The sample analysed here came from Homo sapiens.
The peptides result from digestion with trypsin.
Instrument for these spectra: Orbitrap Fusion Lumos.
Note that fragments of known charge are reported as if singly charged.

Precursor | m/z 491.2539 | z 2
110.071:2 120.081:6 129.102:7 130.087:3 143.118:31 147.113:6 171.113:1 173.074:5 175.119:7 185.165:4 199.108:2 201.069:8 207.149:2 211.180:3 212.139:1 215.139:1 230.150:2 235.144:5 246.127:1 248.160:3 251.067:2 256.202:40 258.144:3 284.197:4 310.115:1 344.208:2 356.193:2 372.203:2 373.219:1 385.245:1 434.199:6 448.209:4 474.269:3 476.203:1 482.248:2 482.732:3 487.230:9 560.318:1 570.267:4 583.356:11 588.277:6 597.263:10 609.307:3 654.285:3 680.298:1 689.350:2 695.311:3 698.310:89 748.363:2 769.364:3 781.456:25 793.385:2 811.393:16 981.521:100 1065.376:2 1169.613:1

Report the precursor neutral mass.
980.493 Da, which is the difference m/z − 1.00728 multiplied by 2.

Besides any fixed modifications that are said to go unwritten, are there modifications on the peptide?
Reportable modification: yes; carbamidomethylation on the N-terminus.

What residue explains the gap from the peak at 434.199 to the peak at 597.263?
A difference of 163.064 is observed; it matches tyrosine (Y), residue mass 163.063.

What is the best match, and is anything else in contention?
(cam)-LITYGSDR (85%); none of these (15%)

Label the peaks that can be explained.
698.310: y6
256.202: a2
143.118: a1
811.393: y7
597.263: y5
175.119: y1
434.199: y4
284.197: b2
482.248: precursor-H2O++
793.385: y7-H2O
385.245: b3
215.139: internal IT
171.113: b1
680.298: y6-H2O